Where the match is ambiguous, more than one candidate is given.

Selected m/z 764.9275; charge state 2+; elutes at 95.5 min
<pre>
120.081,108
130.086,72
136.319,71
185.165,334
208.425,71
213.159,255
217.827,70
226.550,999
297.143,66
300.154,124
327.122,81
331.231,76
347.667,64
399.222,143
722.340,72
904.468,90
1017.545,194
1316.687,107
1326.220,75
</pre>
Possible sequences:
1. LVADIIDVTEQ[Deamidated]LAK | very likely, 85%
Mass error: +0.6 ppm; Bonds covered: 5 of 13; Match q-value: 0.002; From protein: Glutamate decarboxylase (FOMPIDRAFT_1056929, S8ESI2); Residues the ladder does not order: L1-V2, A3-D4, D7-Q11, L12-K14
Labelled peaks: 185.17 a2; 213.16 b2; 1017.55 y9; 399.22 b4; 300.15 internal ADI; 1316.69 y12; 904.47 y8; 331.23 y3; 130.09 y1-NH3

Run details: The sample is from Fomitopsis pinicola. Protease for the digest: trypsin. Data acquired on Orbitrap Exploris 480.